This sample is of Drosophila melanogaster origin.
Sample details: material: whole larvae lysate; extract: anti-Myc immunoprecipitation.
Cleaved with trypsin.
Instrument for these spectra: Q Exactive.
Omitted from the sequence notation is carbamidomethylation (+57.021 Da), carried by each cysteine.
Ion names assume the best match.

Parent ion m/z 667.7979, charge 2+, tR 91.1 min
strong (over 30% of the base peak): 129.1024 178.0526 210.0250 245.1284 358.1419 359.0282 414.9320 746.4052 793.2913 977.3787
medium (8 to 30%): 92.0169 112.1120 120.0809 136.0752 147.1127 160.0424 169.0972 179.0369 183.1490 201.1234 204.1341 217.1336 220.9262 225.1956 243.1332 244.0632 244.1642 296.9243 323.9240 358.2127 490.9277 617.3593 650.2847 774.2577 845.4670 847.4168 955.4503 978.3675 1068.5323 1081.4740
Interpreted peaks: 147.1127 = y1 +K; 204.1341 = y2 +G; 793.2913 = y7; 977.3787 = y9 +PS; 245.1284 = b2 +FP; 358.2127 = b3 +I; 129.1024 = y1-H2O; 217.1336 = a2; 120.0809 = F immonium
Top hit: FPIPSPCGCN(deam)GK
Probability: 80%
Measured neutral mass: 1333.581 Da